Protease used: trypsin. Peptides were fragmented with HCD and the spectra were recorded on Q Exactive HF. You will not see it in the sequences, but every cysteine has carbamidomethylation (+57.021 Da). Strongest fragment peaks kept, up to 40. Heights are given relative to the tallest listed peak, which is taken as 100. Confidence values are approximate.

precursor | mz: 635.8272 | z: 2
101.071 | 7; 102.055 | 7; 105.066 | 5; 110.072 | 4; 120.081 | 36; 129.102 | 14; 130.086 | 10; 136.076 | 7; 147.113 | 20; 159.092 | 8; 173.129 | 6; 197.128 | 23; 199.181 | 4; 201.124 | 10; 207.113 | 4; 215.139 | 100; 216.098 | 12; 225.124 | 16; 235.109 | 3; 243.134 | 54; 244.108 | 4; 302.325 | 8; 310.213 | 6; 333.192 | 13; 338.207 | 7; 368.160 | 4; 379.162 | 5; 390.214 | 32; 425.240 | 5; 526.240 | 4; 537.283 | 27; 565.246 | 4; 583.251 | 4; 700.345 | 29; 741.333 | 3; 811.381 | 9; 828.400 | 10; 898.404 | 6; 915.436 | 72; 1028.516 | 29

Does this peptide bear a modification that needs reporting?
No, none to report.

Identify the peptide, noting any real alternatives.
ELISQYFGWK
Est. probability: 99%

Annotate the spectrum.
immonium Q = 101.071, a1 = 102.055, immonium F = 120.081, y1-18 = 129.102, y1-17 = 130.086, immonium Y = 136.076, y1 = 147.113, immonium W = 159.092, int IS-28 = 173.129, int IS = 201.124, a2 = 215.139, int SQ = 216.098, b2-18 = 225.124, b2 = 243.134, int GW = 244.108, y2 = 333.192, b3-18 = 338.207, int YFG = 368.160, int SQY = 379.162, y3 = 390.214, b4-18 = 425.240, y4 = 537.283, y5 = 700.345, y6-17 = 811.381, y6 = 828.400, y7-17 = 898.404, y7 = 915.436, y8 = 1028.516